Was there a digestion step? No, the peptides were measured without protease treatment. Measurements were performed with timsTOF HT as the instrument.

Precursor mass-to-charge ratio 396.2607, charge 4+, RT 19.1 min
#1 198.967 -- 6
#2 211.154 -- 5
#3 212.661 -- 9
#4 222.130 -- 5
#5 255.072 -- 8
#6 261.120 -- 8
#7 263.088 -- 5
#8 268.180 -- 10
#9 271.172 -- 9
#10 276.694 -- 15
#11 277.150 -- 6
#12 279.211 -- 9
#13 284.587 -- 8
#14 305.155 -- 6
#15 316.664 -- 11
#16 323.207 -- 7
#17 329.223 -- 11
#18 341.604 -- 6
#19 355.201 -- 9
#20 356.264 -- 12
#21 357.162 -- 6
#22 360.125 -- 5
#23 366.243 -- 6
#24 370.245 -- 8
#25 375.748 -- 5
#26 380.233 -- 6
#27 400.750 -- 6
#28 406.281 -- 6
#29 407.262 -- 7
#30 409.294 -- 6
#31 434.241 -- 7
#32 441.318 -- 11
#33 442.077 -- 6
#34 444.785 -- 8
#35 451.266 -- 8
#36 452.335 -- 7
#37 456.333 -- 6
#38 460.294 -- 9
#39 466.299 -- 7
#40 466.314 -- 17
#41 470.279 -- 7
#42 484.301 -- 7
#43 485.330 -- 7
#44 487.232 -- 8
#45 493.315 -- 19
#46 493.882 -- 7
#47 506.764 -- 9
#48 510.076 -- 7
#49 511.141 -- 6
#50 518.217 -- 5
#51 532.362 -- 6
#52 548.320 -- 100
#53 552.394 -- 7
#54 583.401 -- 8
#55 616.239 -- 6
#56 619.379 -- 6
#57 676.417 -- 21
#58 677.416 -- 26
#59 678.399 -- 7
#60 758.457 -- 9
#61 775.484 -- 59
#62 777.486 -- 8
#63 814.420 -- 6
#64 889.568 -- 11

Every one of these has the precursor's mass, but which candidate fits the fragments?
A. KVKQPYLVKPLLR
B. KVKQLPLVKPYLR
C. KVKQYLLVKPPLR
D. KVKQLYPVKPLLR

Answer: B
The matched b and y ions number 1 for A, 7 for B, 1 for C and 2 for D.

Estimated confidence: firm
Fragment annotation:
451.266 y3+
548.320 y4+
676.417 y5+
775.484 y6+
444.785 y7++
493.315 y8++
356.264 b3+
271.172 y2-NH3+
434.241 y3-NH3+
758.457 y6-NH3+
466.314 b4-H2O+
370.245 int. KQL